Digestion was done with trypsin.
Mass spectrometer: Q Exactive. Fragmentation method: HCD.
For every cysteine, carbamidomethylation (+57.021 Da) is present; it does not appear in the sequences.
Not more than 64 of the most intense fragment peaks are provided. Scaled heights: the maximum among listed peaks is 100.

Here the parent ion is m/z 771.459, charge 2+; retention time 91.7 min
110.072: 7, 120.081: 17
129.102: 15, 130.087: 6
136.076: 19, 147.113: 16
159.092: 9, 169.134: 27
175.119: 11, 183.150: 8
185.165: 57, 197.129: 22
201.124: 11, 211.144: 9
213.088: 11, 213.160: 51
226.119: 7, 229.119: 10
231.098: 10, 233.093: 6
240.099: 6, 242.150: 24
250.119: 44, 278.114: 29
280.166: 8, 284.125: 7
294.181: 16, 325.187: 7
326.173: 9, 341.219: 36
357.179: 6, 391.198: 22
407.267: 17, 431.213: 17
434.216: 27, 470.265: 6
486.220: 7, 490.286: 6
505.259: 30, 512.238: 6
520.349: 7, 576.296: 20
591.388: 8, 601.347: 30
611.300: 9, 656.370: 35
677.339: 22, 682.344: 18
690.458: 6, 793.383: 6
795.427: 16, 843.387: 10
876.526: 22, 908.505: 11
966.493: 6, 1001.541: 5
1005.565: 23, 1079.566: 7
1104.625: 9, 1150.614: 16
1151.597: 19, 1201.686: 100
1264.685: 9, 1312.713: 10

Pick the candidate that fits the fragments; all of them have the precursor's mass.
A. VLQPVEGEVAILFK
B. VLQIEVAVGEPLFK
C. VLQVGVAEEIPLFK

A - VLQPVEGEVAILFK. Series b and y, matched ions: 13 for A, 7 for B and 7 for C.

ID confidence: 99%
Fragment ions: [(120.081, "immonium F"), (129.102, "y1-H2O"), (130.087, "y1-NH3"), (147.113, "y1"), (169.134, "internal PV-CO"), (185.165, "a2"), (197.129, "internal PV"), (201.124, "internal VE-CO"), (213.160, "b2"), (226.119, "internal QP"), (229.119, "internal VE"), (242.150, "internal LQ"), (294.181, "y2"), (325.187, "internal QPV"), (326.173, "internal PVE"), (341.219, "b3"), (357.179, "internal GEVA"), (407.267, "y3"), (512.238, "internal PVEGE"), (520.349, "y4"), (591.388, "y5"), (601.347, "y11++"), (656.370, "y12-H2O++"), (690.458, "y6"), (876.526, "y8"), (1005.565, "y9"), (1104.625, "y10"), (1201.686, "y11"), (1312.713, "y12-NH3")]